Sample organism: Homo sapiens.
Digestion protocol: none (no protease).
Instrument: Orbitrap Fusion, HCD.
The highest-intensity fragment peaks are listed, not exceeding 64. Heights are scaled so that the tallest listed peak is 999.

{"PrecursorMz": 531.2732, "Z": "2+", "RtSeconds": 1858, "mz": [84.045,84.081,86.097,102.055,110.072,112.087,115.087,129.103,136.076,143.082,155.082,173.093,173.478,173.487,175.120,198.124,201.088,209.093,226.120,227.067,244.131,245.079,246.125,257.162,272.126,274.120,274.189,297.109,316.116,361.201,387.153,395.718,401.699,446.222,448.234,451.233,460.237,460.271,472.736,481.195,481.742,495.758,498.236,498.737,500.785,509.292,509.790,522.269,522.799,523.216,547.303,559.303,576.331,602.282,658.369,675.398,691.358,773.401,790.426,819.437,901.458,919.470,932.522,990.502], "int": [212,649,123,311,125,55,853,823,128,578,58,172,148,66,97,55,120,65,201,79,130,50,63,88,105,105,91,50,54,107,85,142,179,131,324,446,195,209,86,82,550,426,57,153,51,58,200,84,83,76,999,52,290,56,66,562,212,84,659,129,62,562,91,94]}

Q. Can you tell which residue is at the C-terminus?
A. Valine, symbol V.

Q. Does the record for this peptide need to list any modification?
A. Negative.

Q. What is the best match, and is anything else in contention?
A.
#1 AAEDKSWRV - secure

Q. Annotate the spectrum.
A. y4 547.303, a2 115.087, y6 790.426, imm K-NH3 84.081, b2 143.082, y5 675.398, y7 919.470, y7-H2O 2+ 451.233, y8 2+ 495.758, imm E 102.055, imm E-H2O 84.045, y3 460.271, y7 2+ 460.237, int. AE-CO 173.093, y6 2+ 395.718, a3 244.131, int. AE 201.088, b3 272.126, int. SW 274.120, y8 990.502, y2 274.189, y2-NH3 257.162, b8 2+ 472.736, b4 387.153, y6-NH3 773.401, precursor-H2O 2+ 522.269, int. ED-H2O 227.067, y5-NH3 658.369, int. SW-CO 246.125, y7-H2O 901.458, b6 602.282, imm R-NH3 112.087, int. AED 316.116, int. ED 245.079

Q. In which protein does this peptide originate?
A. Serine/threonine-protein phosphatase 2A 65 kDa regulatory subunit A alpha isoform (PPP2R1A, P30153), residues 251 to 259; it is shared, with other genes numbering 1.

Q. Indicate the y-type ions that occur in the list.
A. y2, y3, y4, y5, y6, y7 and y8.